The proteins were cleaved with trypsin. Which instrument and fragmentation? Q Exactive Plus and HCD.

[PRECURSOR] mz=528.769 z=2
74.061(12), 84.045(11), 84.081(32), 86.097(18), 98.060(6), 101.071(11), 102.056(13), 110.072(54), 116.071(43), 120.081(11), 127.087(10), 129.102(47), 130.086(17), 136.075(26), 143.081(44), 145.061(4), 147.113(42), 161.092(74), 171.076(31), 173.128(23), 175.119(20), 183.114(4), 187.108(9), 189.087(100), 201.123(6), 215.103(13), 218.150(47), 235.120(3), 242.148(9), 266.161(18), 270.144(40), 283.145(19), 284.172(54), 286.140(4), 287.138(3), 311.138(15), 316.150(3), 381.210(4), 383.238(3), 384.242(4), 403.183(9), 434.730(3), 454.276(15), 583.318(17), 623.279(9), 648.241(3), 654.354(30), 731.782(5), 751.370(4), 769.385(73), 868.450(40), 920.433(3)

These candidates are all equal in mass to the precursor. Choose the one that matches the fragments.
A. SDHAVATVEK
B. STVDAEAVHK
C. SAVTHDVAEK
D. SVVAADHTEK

B, peptide STVDAEAVHK.

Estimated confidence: near certain
Fragment annotation: y1 (147.113), y2 (284.172), y3 (383.238), y4 (454.276), y5 (583.318), y6 (654.354), y7 (769.385), y8 (868.450), y8 2+ (434.730), b2 (189.087), b4 (403.183), y1-H2O (129.102), y1-NH3 (130.086), y2-H2O (266.161), y7-H2O (751.370), b2-H2O (171.076), b3-H2O (270.144), a2 (161.092), int TV-CO (173.128), int TV-H2O (183.114), int VD-CO (187.108), int TV (201.123), int VD (215.103), int VDA (286.140), int TVD (316.150), imm(T) (74.061), imm(E-H2O) (84.045), imm(K-NH3) (84.081), imm(E) (102.056), imm(H) (110.072)